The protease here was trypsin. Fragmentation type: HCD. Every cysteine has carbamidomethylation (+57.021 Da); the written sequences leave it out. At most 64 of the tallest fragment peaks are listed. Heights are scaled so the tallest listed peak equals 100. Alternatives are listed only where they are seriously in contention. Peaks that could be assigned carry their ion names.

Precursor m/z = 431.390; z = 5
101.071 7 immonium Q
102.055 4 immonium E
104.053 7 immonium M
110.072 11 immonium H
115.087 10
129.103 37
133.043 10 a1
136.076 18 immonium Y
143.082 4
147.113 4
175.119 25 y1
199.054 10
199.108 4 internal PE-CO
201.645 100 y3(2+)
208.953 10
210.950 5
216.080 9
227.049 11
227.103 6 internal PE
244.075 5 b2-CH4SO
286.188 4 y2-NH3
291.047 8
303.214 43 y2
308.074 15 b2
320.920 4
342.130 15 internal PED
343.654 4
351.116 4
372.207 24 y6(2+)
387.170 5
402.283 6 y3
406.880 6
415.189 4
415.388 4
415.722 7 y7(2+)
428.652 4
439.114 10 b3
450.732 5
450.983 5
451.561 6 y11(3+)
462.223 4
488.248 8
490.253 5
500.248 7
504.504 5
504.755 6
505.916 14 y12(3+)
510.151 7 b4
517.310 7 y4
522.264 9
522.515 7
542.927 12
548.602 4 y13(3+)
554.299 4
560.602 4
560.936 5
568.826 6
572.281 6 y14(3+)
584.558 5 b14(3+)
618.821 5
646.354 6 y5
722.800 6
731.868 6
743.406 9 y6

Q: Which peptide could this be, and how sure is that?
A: CM(ox)MAQYNRHDSPEDVKR
Conf.: 0.90

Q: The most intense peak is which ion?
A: Identity of m/z 201.645: y3(2+) - the last 3 residues (VKR), charge 2+.

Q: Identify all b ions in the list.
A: b2, b3, b4 and b14.